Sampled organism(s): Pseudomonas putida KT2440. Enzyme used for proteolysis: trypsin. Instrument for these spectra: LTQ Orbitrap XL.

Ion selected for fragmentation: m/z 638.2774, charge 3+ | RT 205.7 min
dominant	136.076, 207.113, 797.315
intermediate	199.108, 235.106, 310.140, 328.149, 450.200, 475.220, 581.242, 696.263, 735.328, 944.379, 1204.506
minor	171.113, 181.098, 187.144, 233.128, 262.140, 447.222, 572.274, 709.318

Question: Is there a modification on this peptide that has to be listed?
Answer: No, there is none to report.

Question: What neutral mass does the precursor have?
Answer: The neutral mass is 1911.810 Da, from (m/z − 1.00728) × 3.

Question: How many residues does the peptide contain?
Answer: The peptide has 16 residues.

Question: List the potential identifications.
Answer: AYPTEFPYFTDMGMDK
Posterior probability: 0.99

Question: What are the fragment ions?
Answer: 136.076 imm(Y), 171.113 internal-PT-CO, 181.098 internal-PT-H2O, 199.108 internal-PT, 207.113 a2, 235.106 b2, 262.140 y2, 310.140 internal-PTE-H2O, 328.149 internal-PTE, 450.200 y4, 475.220 internal-PTEF, 572.274 internal-PTEFP, 581.242 y5, 696.263 y6, 709.318 b6, 797.315 y7, 944.379 y8, 1204.506 y10

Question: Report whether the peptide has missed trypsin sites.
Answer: It has none.

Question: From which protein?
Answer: Dipeptide ABC transporter-periplasmic binding protein (dppA-III, Q88PG5), residues 132 to 147.